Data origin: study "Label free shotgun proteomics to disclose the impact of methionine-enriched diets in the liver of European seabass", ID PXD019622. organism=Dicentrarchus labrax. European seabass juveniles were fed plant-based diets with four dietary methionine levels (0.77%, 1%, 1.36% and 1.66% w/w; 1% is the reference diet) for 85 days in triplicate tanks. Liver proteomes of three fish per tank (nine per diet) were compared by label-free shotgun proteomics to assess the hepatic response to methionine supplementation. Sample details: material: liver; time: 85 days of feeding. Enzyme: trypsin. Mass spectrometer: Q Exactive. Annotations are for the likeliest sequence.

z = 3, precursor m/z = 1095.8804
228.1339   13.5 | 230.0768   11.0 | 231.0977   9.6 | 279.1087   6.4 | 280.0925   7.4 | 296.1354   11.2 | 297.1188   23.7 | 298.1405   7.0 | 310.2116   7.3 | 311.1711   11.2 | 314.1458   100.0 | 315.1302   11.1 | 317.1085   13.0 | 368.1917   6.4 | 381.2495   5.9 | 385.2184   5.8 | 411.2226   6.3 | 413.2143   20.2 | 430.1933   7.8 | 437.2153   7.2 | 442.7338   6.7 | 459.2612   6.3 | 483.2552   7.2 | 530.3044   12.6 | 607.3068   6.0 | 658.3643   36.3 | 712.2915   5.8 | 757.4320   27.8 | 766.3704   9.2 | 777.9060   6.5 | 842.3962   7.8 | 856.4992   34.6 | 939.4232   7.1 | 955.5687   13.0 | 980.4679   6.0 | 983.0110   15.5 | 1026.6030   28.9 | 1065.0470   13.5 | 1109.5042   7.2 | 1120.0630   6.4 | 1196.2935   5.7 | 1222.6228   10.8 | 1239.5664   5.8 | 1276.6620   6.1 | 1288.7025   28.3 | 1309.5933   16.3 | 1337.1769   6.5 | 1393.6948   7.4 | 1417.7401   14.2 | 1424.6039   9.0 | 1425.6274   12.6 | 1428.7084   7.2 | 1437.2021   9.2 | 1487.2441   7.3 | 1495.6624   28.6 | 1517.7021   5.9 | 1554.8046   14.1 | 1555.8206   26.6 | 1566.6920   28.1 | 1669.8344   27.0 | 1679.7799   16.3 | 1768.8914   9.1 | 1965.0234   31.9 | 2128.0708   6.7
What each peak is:
ion	m/z
y6	530.30
y8 +GA	658.36
y9 +V	757.43
y10 +V	856.50
y11 +V	955.57
y12 +A	1026.60
y14 +FD	1288.70
y15 +E	1417.74
y16 +H	1554.80
y16(2+)	777.91
y17 +D	1669.83
y18 +V	1768.89
y20 +PV	1965.02
y20(2+)	983.01
y21 +Y	2128.07
y24(2+) +STQ	1222.62
y27(2+) +NDI	1393.69
y28(2+) +S	1437.20
b3 +NAQ	314.15
b4 +V	413.21
b8	842.40
y22-NH3(2+)	1120.06
y28-NH3(2+)	1428.71
b3-H2O	296.14
b3-NH3	297.12
b7-NH3	712.29
a4	385.22
int(QV)	228.13
int(ND)	230.08
int(SND)	317.11
int(PVVD)	411.22
int(SNDI)	430.19
int(YPVV)	459.26
Call: NAQVSNDISTQYPVVDHEFDAVVVGAGGAGLR
Confidence: firm
Not ruled out: none found
PTMs: none; Monoisotopic mass: 3284.6062 Da; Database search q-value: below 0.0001